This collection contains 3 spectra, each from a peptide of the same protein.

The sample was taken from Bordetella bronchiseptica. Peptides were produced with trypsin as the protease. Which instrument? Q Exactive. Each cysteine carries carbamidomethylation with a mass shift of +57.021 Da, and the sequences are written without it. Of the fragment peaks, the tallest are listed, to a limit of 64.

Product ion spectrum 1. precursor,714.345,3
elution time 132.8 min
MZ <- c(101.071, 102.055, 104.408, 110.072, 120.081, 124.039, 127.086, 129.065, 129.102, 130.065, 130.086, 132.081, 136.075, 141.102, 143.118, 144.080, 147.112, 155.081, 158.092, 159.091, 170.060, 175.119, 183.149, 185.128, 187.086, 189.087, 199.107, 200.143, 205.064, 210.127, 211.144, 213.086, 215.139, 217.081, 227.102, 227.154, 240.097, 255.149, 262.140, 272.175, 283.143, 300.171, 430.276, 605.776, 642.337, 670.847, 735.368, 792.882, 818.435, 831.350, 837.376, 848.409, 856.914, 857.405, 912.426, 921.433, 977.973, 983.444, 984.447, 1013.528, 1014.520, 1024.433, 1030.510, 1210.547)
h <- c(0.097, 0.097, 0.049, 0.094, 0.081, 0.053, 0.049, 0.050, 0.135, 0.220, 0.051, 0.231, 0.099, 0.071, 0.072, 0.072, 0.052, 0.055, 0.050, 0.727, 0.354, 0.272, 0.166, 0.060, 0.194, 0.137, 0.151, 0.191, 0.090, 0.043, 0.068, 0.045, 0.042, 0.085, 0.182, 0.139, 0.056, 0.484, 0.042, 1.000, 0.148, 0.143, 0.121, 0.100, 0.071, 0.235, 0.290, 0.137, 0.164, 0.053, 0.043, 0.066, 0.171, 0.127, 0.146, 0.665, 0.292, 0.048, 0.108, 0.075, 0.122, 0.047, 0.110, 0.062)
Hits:
#1 WIEQDEGPRPDSTAEALAR (prob. 99%)
Ions assigned:
ion	m/z
imm Q	101.071
imm E	102.055
int. GP-CO	127.086
int. GP	155.081
y1-NH3	158.092
imm W	159.091
y1	175.119
int. AL	185.128
int. ST	189.087
int. PD	213.086
a2	272.175
b2	300.171
y4	430.276
y12++	642.337
y13++	670.847
y14++	735.368
y15++	792.882
y8	818.435
y16++	856.914
y17-H2O++	912.426
y17++	921.433
y18++	977.973
y10	1030.510

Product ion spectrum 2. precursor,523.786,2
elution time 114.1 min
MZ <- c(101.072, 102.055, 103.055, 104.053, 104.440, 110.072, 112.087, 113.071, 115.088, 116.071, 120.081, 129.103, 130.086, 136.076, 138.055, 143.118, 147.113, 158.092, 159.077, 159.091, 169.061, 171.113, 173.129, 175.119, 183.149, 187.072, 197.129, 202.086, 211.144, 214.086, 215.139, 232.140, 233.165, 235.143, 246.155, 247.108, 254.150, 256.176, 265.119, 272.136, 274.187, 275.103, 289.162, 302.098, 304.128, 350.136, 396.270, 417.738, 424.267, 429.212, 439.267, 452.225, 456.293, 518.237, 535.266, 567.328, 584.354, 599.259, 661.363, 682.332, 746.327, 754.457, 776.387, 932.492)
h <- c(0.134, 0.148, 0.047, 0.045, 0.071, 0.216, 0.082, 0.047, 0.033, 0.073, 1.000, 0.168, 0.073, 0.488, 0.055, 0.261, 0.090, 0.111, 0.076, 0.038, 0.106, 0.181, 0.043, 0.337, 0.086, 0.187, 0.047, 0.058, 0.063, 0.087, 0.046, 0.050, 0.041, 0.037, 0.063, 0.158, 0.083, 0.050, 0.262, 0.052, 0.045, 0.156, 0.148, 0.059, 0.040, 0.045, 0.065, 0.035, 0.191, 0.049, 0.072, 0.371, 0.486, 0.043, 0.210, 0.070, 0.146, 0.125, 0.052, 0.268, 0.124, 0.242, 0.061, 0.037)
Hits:
#1 EYGLQPLAR (prob. 99%)
Ions assigned:
ion	m/z
imm Q	101.072
a1	102.055
imm R-NH3	112.087
imm Y	136.076
y1-NH3	158.092
y1	175.119
y2	246.155
a2	265.119
b2-H2O	275.103
b3	350.136
y4-NH3	439.267
y4	456.293
y5-NH3	567.328
y5	584.354
y7	754.457
Likely interfering peptide: EGIFM(ox)YGGR, 2+, precursor 523.24. Ions: b2 187.072, y2 232.140, y3 289.162, y4 452.225, y5 599.259, y6 746.327

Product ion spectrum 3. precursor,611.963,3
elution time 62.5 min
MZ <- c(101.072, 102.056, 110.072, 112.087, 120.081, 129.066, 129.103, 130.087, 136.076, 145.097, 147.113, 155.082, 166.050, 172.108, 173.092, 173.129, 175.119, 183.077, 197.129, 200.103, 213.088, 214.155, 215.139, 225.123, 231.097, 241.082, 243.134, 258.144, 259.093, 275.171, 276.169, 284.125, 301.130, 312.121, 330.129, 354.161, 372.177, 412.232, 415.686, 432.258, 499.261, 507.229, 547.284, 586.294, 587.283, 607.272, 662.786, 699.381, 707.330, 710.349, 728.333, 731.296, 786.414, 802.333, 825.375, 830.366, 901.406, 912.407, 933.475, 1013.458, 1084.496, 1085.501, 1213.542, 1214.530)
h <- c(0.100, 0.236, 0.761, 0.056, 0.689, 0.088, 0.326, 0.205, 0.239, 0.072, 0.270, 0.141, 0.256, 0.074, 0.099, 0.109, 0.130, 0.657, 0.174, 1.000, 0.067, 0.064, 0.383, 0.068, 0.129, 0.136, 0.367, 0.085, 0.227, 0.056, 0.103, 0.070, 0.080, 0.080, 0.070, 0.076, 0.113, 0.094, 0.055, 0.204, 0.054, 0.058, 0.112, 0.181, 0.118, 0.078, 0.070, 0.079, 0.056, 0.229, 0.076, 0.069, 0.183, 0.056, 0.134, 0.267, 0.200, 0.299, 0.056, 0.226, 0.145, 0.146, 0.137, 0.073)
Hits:
#1 VSREDQDAFSLSSHQK (prob. 99%)
Ions assigned:
ion	m/z
imm Q	101.072
imm E	102.056
imm H	110.072
imm R-NH3	112.087
imm F	120.081
y1-H2O	129.103
y1-NH3	130.087
y1	147.113
b3++	172.108
y2-NH3	258.144
y2	275.171
y3	412.232
b7++	415.686
y4	499.261
y5	586.294
b5	587.283
y6	699.381
y7	786.414
b7	830.366
b8	901.406
y8	933.475

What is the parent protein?
acetyl-CoA C-acyltransferase (L490_1572, A0ABR4RD00).

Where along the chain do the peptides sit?
VSREDQDAFSLSSHQK (167-182), WIEQDEGPRPDSTAEALAR (219-237), EYGLQPLAR (273-281).

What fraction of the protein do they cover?
Out of 399 residues, 44; that is 11%.